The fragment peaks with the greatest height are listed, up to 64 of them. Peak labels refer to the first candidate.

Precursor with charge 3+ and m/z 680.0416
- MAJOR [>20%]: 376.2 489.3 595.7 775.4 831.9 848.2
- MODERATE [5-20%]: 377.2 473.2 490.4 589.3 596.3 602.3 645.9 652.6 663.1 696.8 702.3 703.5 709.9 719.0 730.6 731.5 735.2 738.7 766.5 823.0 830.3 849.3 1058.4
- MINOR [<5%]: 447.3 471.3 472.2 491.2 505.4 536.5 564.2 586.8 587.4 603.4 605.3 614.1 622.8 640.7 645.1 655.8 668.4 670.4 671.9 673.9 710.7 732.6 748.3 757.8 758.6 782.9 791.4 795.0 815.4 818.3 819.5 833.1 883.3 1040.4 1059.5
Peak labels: b14^2 or y12^2 at 775.4, b15^2 or y13^2 at 831.9, y1 at 376.2, y2 at 489.3, b8 at 848.2, y8^2 at 595.7, b13^2 at 719.0, y3 at 602.3, y2 M+1 at 490.4, y9^2 at 652.6, b8-18 at 830.3, b12-18^2 at 645.9, b7 at 735.2, b10 at 1058.4, b8 M+1 at 849.3, b10 M+1 at 1059.5, y3 M+1 at 603.4
First choice: C(+57.02)ESISGTLPISYQLLK(+229.16)
Estimated confidence: confident, 99%
Competing matches: none in contention
Modifications: carbamidomethylation on C1 and a TMT 6/10/11-plex tag on K16 | Monoisotopic mass: 2037.1019 Da | Mass error: +0.5 ppm | Explained intensity: 66% | Cleavages seen: 6 of 15 | Organism: Homo sapiens | Observed mass: 2037.103 Da | Order taken from the database: C1-T7, P9-I10, S11-Q13

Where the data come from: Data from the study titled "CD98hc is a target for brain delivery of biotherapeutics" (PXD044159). Sample species: Homo sapiens. Brain capillaries lysed in DDM buffer, sonicated, reduced/alkylated, TCA-precipitated, LysC/trypsin digested, TMT 10-plex labelled, pooled, high-pH reversed-phase fractionated into 8 fractions; LC-MS2/MS3 on Orbitrap Fusion. Proteins were cut into peptides with trypsin. Fragmentation: CID; instrument: Orbitrap Fusion. Fragment masses are of low resolution, good to about 0.5 m/z.